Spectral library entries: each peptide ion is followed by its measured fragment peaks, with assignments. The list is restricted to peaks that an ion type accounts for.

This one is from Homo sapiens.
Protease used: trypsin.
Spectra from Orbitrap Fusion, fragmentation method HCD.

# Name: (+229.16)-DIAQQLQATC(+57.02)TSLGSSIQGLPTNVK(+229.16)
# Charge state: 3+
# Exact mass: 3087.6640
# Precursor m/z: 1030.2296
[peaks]
m/z = 787.49; h = 1.00; ion = y_5
m/z = 957.59; h = 0.33; ion = y_7
m/z = 1026.58; h = 0.29; ion = b_7
m/z = 898.52; h = 0.27; ion = b_6
m/z = 785.44; h = 0.25; ion = b_5
m/z = 1097.61; h = 0.22; ion = b_8
m/z = 376.28; h = 0.17; ion = y_1
m/z = 1085.65; h = 0.17; ion = y_8
m/z = 657.38; h = 0.13; ion = b_4
m/z = 1429.82; h = 0.11; ion = y_12
m/z = 589.39; h = 0.09; ion = y_3
m/z = 230.17; h = 0.08; ion = intact tag
m/z = 1068.63; h = 0.08; ion = y_8-NH3
m/z = 529.32; h = 0.08; ion = b_3
m/z = 475.34; h = 0.07; ion = y_2
m/z = 900.58; h = 0.07; ion = y_6
m/z = 458.28; h = 0.05; ion = b_2
m/z = 394.25; h = 0.05; ion = y_5++
m/z = 1459.74; h = 0.05; ion = b_11
m/z = 1358.70; h = 0.04; ion = b_10
m/z = 690.44; h = 0.04; ion = y_4
m/z = 1285.76; h = 0.04; ion = y_10
m/z = 299.17; h = 0.04; ion = int. IQG
m/z = 1546.77; h = 0.04; ion = b_12
m/z = 1659.86; h = 0.04; ion = b_13
m/z = 1180.66; h = 0.03; ion = b_9-H2O
m/z = 769.48; h = 0.03; ion = y_5-H2O
m/z = 1641.85; h = 0.03; ion = b_13-H2O
m/z = 1528.77; h = 0.03; ion = b_12-H2O
m/z = 1372.80; h = 0.03; ion = y_11
m/z = 345.20; h = 0.03; ion = b_1
m/z = 242.15; h = 0.02; ion = int. QL
m/z = 1067.64; h = 0.02; ion = y_8-H2O
m/z = 998.58; h = 0.02; ion = a_7
m/z = 1716.88; h = 0.02; ion = b_14
m/z = 313.15; h = 0.02; ion = int. PTN
m/z = 757.44; h = 0.02; ion = a_5
m/z = 770.47; h = 0.02; ion = y_5-NH3
END
Confidence in the match: 99%